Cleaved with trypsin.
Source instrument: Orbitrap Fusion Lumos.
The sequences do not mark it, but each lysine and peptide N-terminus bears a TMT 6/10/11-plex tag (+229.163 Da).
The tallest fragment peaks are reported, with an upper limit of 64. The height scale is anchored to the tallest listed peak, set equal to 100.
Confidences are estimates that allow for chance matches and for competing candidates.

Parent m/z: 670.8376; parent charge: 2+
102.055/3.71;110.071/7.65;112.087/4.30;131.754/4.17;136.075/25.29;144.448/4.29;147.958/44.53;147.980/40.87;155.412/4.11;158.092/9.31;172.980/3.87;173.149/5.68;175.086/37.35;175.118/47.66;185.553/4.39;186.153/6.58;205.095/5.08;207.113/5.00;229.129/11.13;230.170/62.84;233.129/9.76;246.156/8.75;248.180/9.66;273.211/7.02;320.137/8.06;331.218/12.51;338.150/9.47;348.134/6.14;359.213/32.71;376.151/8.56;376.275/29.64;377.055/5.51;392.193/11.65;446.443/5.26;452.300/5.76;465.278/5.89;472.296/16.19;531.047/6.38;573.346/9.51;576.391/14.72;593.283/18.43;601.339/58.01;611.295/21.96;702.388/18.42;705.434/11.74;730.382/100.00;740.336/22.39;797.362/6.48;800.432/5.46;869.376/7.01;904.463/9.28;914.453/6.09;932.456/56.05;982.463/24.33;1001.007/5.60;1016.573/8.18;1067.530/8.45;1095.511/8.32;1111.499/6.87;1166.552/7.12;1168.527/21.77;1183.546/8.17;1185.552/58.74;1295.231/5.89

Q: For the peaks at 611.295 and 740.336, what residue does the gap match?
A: That is a gap of 129.041, so it matches glutamate (E) (residue mass 129.043).

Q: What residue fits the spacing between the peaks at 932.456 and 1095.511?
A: Peak-to-peak difference 163.055; matches tyrosine (Y), residue mass 163.063.

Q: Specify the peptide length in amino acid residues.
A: Length: 8 residues.

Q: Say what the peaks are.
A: 175.118 y1 +R, 246.156 y2 +A, 611.295 y4 +W(+15.99)Y, 740.336 y5 +E, 869.376 y6 +E, 982.463 y7 +L, 359.213 b1 +E, 472.296 b2 +L, 601.339 b3 +E, 730.382 b4 +E, 932.456 b5 +W(+15.99), 1095.511 b6 +Y, 1166.552 b7 +A, 158.092 y1-NH3, 229.129 y2-NH3, 392.193 y3-NH3, 593.283 y4-H2O, 914.453 b5-H2O, 331.218 a1, 573.346 a3, 702.388 a4, 904.463 a5, 1067.530 a6, 102.055 immonium E, 112.087 immonium R-NH3, 136.075 immonium Y, 230.170 intact tag

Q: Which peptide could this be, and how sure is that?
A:
  ELEEW(+15.99)YAR, probable